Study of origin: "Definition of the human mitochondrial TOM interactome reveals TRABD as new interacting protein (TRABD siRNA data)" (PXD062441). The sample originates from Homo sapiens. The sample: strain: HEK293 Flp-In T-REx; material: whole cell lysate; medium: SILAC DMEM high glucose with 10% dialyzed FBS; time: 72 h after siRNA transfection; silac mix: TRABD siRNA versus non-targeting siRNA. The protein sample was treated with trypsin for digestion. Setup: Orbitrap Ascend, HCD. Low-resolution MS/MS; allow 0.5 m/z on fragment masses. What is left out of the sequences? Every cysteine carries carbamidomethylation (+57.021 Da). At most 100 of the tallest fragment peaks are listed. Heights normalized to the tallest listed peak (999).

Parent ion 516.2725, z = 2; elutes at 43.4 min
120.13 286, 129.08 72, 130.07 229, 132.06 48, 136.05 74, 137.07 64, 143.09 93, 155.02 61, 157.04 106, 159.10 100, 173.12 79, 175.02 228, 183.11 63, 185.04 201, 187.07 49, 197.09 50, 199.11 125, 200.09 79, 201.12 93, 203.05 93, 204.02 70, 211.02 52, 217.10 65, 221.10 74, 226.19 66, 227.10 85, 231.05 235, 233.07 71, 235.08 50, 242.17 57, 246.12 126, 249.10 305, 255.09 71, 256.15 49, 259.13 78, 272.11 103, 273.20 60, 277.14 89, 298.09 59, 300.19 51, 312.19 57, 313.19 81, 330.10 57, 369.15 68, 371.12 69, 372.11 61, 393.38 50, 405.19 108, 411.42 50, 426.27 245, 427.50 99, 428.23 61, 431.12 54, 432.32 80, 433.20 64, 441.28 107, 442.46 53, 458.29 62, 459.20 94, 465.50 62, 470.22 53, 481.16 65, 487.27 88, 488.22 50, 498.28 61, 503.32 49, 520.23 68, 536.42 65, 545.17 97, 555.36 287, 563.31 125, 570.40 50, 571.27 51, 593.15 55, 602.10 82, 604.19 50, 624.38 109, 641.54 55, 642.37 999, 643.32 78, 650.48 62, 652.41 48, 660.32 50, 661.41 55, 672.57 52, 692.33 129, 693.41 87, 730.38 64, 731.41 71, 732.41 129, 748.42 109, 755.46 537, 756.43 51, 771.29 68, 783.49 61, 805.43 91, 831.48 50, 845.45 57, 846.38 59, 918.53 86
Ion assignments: 185.04 [y1 +R[Label:13C(6)15N(4)]]; 313.19 [y2 +Q]; 426.27 [y3 +L]; 555.36 [y4 +E]; 642.37 [y5 +S]; 755.46 [y6 +L]; 277.14 [b2 +EF]; 624.38 [y5-H2O]; 259.13 [b2-H2O]; 459.20 [b4-H2O]; 249.10 [a2]; 120.13 [immonium F]; 643.32 [y5 isotope]; 756.43 [y6 isotope]
Top candidate: EFLSELQR[Label:13C(6)15N(4)] - 0.99
Elemental formula: C39[13C]6H72N8[15N]4O15
Calculated mass: 1030.5323 Da
Precursor error: -1.8 ppm
Bonds covered: 6 of 7
Protein's organism: Homo sapiens
Residues whose order the peaks leave open: E1-F2